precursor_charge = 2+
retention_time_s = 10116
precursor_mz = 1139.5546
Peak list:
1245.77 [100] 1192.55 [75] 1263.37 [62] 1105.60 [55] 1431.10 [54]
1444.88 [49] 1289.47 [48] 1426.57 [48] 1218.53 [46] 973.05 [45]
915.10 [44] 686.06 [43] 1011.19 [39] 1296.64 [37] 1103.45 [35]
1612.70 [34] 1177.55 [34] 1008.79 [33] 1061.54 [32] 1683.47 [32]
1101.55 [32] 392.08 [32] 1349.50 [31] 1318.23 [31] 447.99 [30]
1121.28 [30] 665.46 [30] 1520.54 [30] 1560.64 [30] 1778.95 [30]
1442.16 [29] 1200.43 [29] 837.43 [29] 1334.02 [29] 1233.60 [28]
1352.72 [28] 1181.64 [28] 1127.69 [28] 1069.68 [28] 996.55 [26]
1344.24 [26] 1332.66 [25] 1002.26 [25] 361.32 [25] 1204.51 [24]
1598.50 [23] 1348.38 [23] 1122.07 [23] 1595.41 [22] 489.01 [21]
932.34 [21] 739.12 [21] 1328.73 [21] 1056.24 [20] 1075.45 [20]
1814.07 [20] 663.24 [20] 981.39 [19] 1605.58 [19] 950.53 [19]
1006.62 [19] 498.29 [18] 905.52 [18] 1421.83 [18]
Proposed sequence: (tmt)-MSQYLESMQIGDTIEFR picked at isotope +1 (confidence 60%); alternatively (tmt)-MSQYLESMQ(deam)IGDTIEFR (confidence 10%)
Annotation (top candidate): 361.32 -> b1 | 447.99 -> b2 | 665.46 -> y5 | 739.12 -> b4 | 837.43 -> y7 | 950.53 -> y8 | 981.39 -> b6 | 1181.64 -> b8-H2O | 1296.64 -> y11 | 1612.70 -> b12

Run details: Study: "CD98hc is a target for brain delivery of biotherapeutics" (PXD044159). The analysed material came from Homo sapiens. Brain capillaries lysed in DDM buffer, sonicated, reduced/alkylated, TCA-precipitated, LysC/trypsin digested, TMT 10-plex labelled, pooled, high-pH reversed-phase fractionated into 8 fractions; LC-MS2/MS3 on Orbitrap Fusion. Protein cleavage by trypsin. Instrument: Orbitrap Fusion, CID. Fragments were measured at unit resolution, so match them within 0.5 m/z.